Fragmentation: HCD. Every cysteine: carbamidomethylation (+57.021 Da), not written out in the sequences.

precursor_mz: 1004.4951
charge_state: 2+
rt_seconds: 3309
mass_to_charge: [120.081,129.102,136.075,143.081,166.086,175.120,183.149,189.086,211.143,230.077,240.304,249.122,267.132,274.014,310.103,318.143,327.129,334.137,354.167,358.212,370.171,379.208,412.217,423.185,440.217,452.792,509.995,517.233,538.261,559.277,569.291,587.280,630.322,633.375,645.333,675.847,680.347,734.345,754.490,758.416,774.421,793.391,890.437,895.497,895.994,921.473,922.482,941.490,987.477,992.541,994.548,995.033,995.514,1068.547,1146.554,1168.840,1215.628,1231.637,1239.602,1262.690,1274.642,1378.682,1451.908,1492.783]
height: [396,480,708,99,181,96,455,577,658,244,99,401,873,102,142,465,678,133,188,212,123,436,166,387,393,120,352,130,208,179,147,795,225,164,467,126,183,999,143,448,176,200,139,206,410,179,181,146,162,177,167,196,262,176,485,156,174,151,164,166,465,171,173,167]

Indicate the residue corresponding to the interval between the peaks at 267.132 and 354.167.
They sit 87.035 apart, and that matches serine (S) (residue mass 87.032).

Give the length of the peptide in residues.
17 residues in total.

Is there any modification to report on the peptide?
No modification to report.

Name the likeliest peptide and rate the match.
1. NDPLFFKPGSQFLYSTF [99%]

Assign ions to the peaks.
| m/z | ion |
|---|---|
| 120.081 | imm. F |
| 136.075 | imm. Y |
| 166.086 | y1 |
| 183.149 | int(PL-CO) |
| 189.086 | int(ST) |
| 211.143 | int(PL) |
| 230.077 | b2 |
| 249.122 | y2-H2O |
| 267.132 | y2 |
| 310.103 | b3-NH3 |
| 327.129 | b3 |
| 354.167 | y3 |
| 358.212 | int(PLF) |
| 370.171 | int(PGSQ) |
| 412.217 | a4 |
| 423.185 | b4-NH3 |
| 440.217 | b4 |
| 517.233 | y4 |
| 587.280 | b5 |
| 630.322 | y5 |
| 633.375 | int(PLFFK) |
| 734.345 | b6 |
| 941.490 | b8-H2O |
| 1146.554 | y10 |
| 1274.642 | y11 |
| 1378.682 | b12 |

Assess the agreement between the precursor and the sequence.
Referenced to the computed m/z of 1004.4962, the error is -1.1 ppm.

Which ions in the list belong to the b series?
b2, b3, b4, b5, b6 and b12.

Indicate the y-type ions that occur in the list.
y1, y2, y3, y4, y5, y10 and y11.

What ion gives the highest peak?
The peak at m/z 734.345 is b6: the first 6 residues (NDPLFF), charge 1+.